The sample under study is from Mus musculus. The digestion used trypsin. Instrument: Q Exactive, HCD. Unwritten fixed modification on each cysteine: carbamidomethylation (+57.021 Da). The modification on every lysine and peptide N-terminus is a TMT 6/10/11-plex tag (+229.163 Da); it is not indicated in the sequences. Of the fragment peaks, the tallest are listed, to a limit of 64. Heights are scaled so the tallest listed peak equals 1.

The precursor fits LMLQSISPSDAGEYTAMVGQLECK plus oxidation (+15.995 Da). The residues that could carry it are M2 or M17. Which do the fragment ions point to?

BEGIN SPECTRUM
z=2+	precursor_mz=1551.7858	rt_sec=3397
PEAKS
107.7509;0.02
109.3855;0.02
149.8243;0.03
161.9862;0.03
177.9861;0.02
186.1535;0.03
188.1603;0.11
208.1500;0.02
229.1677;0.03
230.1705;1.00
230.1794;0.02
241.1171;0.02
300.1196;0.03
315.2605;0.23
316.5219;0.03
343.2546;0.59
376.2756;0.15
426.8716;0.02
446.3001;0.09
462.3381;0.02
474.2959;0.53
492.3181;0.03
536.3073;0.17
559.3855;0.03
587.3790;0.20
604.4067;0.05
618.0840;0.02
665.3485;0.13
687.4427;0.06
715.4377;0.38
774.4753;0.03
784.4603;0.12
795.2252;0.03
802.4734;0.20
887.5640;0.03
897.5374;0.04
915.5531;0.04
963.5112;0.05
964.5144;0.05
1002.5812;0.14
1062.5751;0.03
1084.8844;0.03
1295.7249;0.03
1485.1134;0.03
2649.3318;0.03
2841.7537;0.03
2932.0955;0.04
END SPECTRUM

Answer: M17 (LMLQSISPSDAGEYTAM[Oxidation]VGQLECK). Checked against b2 at 474.2959, b3 at 587.3790 and b4 at 715.4377: M17 fits, no fit for M2.

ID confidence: 0.99
Peak labels: 230.17 [cleaved tag], 300.12 [PSD internal], 315.26 [a1], 343.25 [b1], 376.28 [y1], 446.30 [a2], 474.30 [b2], 536.31 [y2], 559.39 [a3], 587.38 [b3], 665.35 [y3], 687.44 [a4], 715.44 [b4], 774.48 [a5], 784.46 [b5-18], 802.47 [b5], 887.56 [a6], 897.54 [b6-18], 915.55 [b6], 963.51 [y6], 964.51 [y6 M+1], 1002.58 [b7], 1062.58 [y7]